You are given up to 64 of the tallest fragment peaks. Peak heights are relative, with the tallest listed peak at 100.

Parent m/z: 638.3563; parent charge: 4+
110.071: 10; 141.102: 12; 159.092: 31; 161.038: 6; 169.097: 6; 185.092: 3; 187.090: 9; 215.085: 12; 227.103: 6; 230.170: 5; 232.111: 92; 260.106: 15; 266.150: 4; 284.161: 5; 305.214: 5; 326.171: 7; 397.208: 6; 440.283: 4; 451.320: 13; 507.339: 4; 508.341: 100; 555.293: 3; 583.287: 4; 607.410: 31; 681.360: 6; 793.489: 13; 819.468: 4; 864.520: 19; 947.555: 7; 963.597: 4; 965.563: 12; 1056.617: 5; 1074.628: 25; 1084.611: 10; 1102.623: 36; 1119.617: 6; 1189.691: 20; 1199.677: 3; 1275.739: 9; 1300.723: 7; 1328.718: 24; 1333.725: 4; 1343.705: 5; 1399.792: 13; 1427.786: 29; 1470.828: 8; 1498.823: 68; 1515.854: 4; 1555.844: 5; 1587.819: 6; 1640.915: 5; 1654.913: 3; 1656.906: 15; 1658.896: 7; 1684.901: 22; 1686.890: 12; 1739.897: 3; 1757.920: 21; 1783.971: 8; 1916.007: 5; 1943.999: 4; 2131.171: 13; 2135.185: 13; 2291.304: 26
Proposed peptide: [TMTpro]-C[Carbamidomethyl]VPSVIYTHPEVAWVGK[TMTpro], probability 99%
Elemental formula: C106[13C]14H186N24[15N]4O30S | Error: -0.0 ppm | Bonds covered: 8 of 16 | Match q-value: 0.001 | From protein: Dihydrolipoyl dehydrogenase, mitochondrial (Dld, Q6P6R2) | Residues: 388-404 | Species: Rattus norvegicus
Ion assignments: 110.071 immonium H, 159.092 immonium W, 266.150 internal-VPS-H2O, 284.161 internal-VPS, 305.214 cleaved tag, 326.171 internal-PEV, 397.208 internal-PEVA, 451.320 y_1, 508.341 y_2, 583.287 internal-PEVAW, 607.410 y_3, 681.360 b_9^2, 793.489 y_4, 864.520 y_5, 963.597 y_6, 1074.628 y_7-H2O, 1189.691 y_8, 1343.705 b_9-H2O, 1427.786 y_10, 1587.819 b_11, 1658.896 a_12, 1686.890 b_12, 1739.897 b_13-H2O, 1757.920 b_13, 1916.007 a_14, 1943.999 b_14

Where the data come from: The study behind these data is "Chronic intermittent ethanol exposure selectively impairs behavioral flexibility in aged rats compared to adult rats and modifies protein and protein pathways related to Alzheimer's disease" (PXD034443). This one is from Rattus norvegicus. Digest: trypsin. Instrument: Q Exactive HF.